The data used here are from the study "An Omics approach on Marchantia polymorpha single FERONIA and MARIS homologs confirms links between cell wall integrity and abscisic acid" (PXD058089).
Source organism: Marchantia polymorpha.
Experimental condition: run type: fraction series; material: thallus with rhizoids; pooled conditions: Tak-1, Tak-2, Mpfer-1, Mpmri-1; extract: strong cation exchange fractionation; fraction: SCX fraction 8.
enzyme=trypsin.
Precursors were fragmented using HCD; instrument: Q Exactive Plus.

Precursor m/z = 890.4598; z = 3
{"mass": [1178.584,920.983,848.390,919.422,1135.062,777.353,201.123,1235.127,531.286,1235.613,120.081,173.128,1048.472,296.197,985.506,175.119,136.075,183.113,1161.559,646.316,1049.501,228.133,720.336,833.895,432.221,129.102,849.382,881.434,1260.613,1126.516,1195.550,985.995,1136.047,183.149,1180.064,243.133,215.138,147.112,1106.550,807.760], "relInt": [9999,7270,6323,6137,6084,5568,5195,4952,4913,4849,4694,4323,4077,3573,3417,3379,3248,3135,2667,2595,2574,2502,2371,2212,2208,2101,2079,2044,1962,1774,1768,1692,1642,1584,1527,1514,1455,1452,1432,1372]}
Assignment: VTLSGNQEPVRVEVLEAAMDVGAER (high)
Molecular formula: C112H189N33O40S
Precursor error: +3.2 ppm
Explained intensity: 71%
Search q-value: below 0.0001
Species: Marchantia polymorpha
Neutral mass: 2668.358 Da
Order not fixed by the main ion series: V1-T2, N6-Q7, P9-E13, G22-E24
Identified fragments: 173.128 a2; 175.119 y1; 183.113 b2-H2O; 201.123 b2; 215.138 internal TL; 228.133 internal VGA; 243.133 internal LE; 296.197 b3-H2O; 432.221 y4; 531.286 y5; 646.316 y6; 777.353 y7; 848.390 y8; 919.422 y9; 920.983 y17^2+; 985.506 y18^2+; 1048.472 y10; 1106.550 y20^2+; 1135.062 y21^2+; 1161.559 y11; 1178.584 y22^2+; 1235.127 y23^2+; 1260.613 y12